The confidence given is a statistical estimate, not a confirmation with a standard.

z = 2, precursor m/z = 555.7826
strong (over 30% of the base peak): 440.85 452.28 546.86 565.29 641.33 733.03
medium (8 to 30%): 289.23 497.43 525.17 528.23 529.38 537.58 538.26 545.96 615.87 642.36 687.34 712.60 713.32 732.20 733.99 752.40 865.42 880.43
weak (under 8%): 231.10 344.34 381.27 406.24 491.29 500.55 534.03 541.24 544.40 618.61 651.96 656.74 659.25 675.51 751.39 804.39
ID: ETPAFLYNR (very high, 99%)
Calculated mass: 1109.5506 Da | Intensity explained: 52% | Backbone bonds with an ion: 5 of 8 | Observed mass: 1109.551 Da | Order not shown by the fragments: P3-F5, N8-R9
Peak annotations:
  289.23 y2
  452.28 y3
  565.29 y4
  880.43 y7
  440.85 y7 2+
  491.29 y8 2+
  231.10 b2
  659.25 b6
  381.27 b4-H2O
  528.23 b5-H2O
  641.33 b6-H2O
  804.39 b7-H2O
  546.86 prec-H2O 2+
  642.36 b6-H2O 13C

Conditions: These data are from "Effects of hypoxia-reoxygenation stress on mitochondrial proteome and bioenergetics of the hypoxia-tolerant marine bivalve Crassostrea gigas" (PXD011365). Material from Magallana gigas was analysed. The digest was prepared with trypsin. Fragment m/z values are accurate only to about 0.5.